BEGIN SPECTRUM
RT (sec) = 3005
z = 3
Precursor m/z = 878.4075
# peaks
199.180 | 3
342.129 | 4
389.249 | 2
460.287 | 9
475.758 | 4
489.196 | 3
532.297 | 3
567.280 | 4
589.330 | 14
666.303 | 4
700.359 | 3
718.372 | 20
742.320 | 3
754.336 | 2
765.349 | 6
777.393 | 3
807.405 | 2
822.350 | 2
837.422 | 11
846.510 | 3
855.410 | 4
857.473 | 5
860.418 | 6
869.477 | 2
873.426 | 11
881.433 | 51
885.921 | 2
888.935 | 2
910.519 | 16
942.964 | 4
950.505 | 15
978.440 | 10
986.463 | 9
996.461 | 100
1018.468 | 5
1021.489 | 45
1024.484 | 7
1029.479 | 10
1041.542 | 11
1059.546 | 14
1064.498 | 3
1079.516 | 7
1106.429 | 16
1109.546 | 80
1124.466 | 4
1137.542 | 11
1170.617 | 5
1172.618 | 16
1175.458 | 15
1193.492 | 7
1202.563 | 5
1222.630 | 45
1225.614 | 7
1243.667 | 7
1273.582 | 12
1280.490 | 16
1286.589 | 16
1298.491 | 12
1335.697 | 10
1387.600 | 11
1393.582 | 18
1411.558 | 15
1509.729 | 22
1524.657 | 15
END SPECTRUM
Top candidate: ETEFYTSHEC(pam)LLLDYEEALTR
Confidence: 0.85
Mods: propionamide on C10; Formula: C116H173N27O41S; Monoisotopic mass: 2632.2003 Da; Explained intensity: 54%; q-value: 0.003; Source protein: Phospho-2-dehydro-3-deoxyheptonate aldolase (PPAR00522_LOCUS17952, A0A7S0YNX8); Location: 282-302; Measured neutral mass: 2632.201 Da; Stretches of unproven order: E1-E3, F4-E9, L19-R21
Labelled peaks: 342.129 [b3-H2O] | 389.249 [y3] | 460.287 [y4] | 489.196 [b4-H2O] | 589.330 [y5] | 700.359 [y6-H2O] | 718.372 [y6] | 881.433 [y7] | 978.440 [y8-H2O] | 996.461 [y8] | 1106.429 [b9-H2O] | 1109.546 [y9] | 1124.466 [b9] | 1137.542 [y18^2] | 1222.630 [y10] | 1280.490 [b10-H2O] | 1298.491 [b10] | 1335.697 [y11] | 1393.582 [b11-H2O] | 1524.657 [b12]

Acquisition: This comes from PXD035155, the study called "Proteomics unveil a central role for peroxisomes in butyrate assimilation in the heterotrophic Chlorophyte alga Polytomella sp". The sample material stems from Polytomella sp. SAG 198.80. Protein digestion was performed with trypsin. The peptides were measured on Q Exactive HF.